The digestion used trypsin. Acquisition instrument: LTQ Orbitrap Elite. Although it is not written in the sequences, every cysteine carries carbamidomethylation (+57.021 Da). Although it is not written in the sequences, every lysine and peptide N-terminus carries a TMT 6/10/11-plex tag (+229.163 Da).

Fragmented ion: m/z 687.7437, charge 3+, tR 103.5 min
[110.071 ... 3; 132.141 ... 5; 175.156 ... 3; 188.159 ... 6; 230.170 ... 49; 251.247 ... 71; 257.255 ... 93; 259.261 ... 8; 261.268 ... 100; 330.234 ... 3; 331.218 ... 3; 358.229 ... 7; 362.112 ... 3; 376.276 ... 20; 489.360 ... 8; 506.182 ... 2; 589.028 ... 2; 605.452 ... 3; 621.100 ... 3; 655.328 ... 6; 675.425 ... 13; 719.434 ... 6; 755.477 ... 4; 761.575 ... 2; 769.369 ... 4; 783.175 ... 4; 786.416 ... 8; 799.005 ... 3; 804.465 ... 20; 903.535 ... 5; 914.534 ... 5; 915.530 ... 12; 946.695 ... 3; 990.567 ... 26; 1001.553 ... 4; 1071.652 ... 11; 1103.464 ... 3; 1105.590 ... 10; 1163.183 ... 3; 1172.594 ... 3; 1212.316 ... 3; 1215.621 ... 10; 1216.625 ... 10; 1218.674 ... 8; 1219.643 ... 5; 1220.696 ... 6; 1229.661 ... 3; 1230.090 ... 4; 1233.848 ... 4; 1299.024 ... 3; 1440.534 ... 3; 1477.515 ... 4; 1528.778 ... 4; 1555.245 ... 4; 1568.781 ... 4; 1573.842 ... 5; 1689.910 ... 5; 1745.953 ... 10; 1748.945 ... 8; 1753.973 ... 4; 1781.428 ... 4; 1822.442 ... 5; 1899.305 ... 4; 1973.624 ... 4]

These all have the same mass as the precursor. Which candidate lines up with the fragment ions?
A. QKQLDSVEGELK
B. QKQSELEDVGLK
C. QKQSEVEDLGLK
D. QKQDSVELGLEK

A
b and y ions that find a matching peak: 10 for A, 4 for B, 6 for C and 4 for D.

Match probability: 99%
Marked peaks:
tag ion: 230.170
a1+: 330.234
b1+: 358.229
y1+: 376.276
y2+: 489.360
y4+: 675.425
y5+: 804.465
y6+: 903.535
y7+: 990.567
b5+: 1071.652
y8+: 1105.590
y9+: 1218.674